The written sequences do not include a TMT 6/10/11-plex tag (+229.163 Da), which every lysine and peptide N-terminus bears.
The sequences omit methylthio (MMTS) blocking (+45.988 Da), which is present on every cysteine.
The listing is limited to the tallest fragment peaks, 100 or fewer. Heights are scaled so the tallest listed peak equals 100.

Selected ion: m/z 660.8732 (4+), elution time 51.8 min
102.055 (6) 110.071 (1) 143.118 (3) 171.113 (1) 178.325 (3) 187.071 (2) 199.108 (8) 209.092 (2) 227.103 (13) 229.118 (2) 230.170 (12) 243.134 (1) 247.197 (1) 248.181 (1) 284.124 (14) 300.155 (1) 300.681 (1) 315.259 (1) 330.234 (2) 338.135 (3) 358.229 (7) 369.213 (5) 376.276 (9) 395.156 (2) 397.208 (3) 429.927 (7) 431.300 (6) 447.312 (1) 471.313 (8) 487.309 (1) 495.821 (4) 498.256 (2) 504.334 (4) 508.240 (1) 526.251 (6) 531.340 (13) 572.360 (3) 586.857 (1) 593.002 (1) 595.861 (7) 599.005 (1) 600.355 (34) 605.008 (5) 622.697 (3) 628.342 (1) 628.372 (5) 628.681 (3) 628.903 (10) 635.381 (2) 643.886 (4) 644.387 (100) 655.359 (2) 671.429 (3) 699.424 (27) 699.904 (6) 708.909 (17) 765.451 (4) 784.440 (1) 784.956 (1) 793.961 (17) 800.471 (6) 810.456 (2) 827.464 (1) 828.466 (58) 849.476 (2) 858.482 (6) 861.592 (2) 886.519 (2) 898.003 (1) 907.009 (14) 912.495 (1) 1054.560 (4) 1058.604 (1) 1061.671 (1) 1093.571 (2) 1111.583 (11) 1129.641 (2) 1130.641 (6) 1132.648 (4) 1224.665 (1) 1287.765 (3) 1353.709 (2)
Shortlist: {"QLEVEPEGLEPEAEKQK": 0.99}
PTMs: only the fixed ones | Calculated monoisotopic mass: 2639.4626 Da | Matched intensity: 87% | Backbone bonds with an ion: 16 of 16 | Source protein: Lon protease homolog, mitochondrial (Lonp1, Q8CGK3) | Observed mass: 2639.464 Da | Order taken from the database: none
Ions assigned: 102.055 imm E, 143.118 internal GL-CO, 171.113 internal GL, 187.071 internal EG, 199.108 internal EP-CO, 209.092 internal EP-H2O, 227.103 internal EP, 229.118 internal EV, 230.170 tag ion, 243.134 internal LE, 284.124 internal PEG, 300.155 internal EGL, 330.234 a1, 358.229 b1, 376.276 y1, 397.208 internal PEGL, 429.927 y7+++, 431.300 y3++, 471.313 b2, 487.309 y2-NH3, 495.821 y4++, 504.334 y2, 526.251 internal PEGLE, 531.340 y5++, 572.360 a3, 586.857 y6-H2O++, 595.861 y6++, 600.355 b3, 605.008 y12+++, 635.381 y7-H2O++, 644.387 y7++, 671.429 a4, 699.424 b4, 699.904 y8-H2O++, 708.909 y8++, 765.451 y9++, 784.440 internal PEAEK, 784.956 y10-H2O++, 793.961 y10++, 800.471 a5, 810.456 b5-H2O, 828.466 b5, 849.476 y11-H2O++, 858.482 y11++, 861.592 y3, 898.003 y12-H2O++, 907.009 y12++, 912.495 internal PEAEKQ, 1054.560 b7, 1061.671 y5, 1093.571 b8-H2O, 1111.583 b8, 1224.665 b9, 1287.765 y7, 1353.709 b10

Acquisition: Species of origin: Mus musculus. Digestion protease: trypsin. The measurements were made on Orbitrap Fusion Lumos.